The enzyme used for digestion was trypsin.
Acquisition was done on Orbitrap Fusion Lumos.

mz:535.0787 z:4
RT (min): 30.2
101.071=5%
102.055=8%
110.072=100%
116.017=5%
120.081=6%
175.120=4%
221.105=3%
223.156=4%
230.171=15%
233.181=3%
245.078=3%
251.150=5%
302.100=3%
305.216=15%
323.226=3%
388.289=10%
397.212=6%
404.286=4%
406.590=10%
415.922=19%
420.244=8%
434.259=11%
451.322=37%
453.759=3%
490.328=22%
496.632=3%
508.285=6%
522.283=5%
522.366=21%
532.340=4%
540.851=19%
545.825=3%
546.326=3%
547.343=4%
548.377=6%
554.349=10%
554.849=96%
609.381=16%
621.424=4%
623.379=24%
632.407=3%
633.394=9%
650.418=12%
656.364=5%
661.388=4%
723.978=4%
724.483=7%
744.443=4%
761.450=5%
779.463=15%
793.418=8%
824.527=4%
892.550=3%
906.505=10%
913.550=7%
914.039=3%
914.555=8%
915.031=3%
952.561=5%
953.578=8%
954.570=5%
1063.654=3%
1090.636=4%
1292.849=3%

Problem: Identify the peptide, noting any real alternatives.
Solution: {"[TMTpro]-ELK[TMTpro]EHLEQAK[TMTpro]": "99%"}

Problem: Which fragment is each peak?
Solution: 101.07 imm Q, 102.06 imm E, 110.07 imm H, 223.16 HL-CO internal, 251.15 HL internal, 305.22 tag ion, 415.92 b5^3+, 434.26 b1, 451.32 y1, 490.33 b3^2+, 496.63 b7^3+, 547.34 b2, 554.85 b4^2+, 623.38 b5^2+, 632.41 y3-H2O, 633.39 y3-NH3, 650.42 y3, 744.44 b7^2+, 761.45 y4-H2O, 779.46 y4, 892.55 y5

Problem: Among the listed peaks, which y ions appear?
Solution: y1, y3, y4 and y5.

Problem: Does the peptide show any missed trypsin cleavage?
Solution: Cleavage did not occur after K3; the total is 1.

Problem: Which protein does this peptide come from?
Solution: Protein KIBRA (Wwc1, Q5SXA9), residues 1006 to 1015.

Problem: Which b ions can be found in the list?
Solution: b1, b2, b3, b4, b5 and b7.